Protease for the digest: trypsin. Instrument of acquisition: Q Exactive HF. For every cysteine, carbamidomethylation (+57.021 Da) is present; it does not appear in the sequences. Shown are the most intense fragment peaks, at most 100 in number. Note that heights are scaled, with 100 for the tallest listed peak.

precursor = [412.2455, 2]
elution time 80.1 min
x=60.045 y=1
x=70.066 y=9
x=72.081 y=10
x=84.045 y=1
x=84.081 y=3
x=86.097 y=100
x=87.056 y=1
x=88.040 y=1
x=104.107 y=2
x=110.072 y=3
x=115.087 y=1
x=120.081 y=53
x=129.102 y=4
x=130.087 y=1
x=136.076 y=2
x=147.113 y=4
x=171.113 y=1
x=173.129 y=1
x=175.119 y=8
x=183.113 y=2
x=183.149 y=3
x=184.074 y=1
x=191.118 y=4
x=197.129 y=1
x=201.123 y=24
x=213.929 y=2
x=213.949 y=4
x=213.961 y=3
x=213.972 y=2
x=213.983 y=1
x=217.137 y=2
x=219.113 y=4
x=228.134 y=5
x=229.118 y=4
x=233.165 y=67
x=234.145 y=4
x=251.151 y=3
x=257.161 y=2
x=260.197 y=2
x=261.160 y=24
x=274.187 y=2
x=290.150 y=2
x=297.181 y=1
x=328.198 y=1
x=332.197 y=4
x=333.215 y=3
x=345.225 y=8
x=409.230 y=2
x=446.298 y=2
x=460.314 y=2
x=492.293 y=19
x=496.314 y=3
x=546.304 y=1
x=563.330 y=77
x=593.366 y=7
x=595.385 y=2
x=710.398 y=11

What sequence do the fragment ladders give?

Precursor neutral mass is 822.476 Da (m/z 412.2455, charge state 2+).

y ions in order from the C-terminus, measured from water plus a proton (19.018):
y1 175.119: +156.101 = R
y2 274.187: +99.068 = V
y3 345.225: +71.038 = A
y4 492.293: +147.068 = F
y5 563.330: +71.037 = A
y6 710.398: +147.068 = F
Last y ion to MH+: 113.09 = L/I

b series | from N-terminus | start H+ (1.007):
b2 261.160: +260.153 = a gap that may be F + L/I (this step gives no order)
b3 332.197: +71.037 = A

Record: peptide LFAFAVR, matched; mass 822.475 Da, calculated. These steps cannot tell L from I.

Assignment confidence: 0.99
Annotated peaks: 175.119 [y1]; 274.187 [y2]; 345.225 [y3]; 492.293 [y4]; 563.330 [y5]; 710.398 [y6]; 261.160 [b2]; 332.197 [b3]; 257.161 [y2-NH3]; 328.198 [y3-NH3]; 546.304 [y5-NH3]; 233.165 [a2]; 171.113 [AV internal]; 191.118 [FA-CO internal]; 219.113 [FA internal]; 290.150 [AFA internal]; 72.081 [imm V]; 86.097 [imm L/I]; 120.081 [imm F]